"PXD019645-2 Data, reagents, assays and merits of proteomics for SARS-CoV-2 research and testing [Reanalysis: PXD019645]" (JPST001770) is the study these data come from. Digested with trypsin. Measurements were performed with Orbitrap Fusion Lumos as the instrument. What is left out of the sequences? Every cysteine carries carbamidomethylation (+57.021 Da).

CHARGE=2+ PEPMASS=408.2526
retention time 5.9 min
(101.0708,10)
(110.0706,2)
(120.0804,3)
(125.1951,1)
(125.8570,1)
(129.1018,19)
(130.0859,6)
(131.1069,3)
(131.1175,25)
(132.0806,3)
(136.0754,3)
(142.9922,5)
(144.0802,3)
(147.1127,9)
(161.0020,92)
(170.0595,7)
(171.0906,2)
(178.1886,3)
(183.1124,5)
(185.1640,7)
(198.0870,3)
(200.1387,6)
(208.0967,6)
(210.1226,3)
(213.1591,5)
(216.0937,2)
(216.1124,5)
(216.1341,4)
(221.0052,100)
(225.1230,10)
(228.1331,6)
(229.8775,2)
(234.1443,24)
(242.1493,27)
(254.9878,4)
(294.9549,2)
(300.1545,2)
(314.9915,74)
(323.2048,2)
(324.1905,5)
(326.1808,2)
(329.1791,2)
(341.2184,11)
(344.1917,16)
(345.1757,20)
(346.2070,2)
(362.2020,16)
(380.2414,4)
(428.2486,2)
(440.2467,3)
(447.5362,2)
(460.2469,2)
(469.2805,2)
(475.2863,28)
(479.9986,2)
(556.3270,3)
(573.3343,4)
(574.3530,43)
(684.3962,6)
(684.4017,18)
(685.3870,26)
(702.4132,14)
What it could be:
- IQVLQSK 0.99
PTMs: none | Theoretical neutral mass: 814.4913 Da | Precursor error: -0.7 ppm | Explained intensity: 43% | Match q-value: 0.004 | Measured neutral mass: 814.491 Da | Residues the ladder does not order: none
Interpreted peaks: 147.1127 -> y1, 234.1443 -> y2, 362.2020 -> y3, 475.2863 -> y4, 574.3530 -> y5, 702.4132 -> y6, 242.1493 -> b2, 341.2184 -> b3, 129.1018 -> y1-H2O, 130.0859 -> y1-NH3, 216.1341 -> y2-H2O, 344.1917 -> y3-H2O, 345.1757 -> y3-NH3, 684.4017 -> y6-H2O, 685.3870 -> y6-NH3, 225.1230 -> b2-NH3, 323.2048 -> b3-H2O, 324.1905 -> b3-NH3, 329.1791 -> int LQS, 428.2486 -> int VLQS, 101.0708 -> Q immonium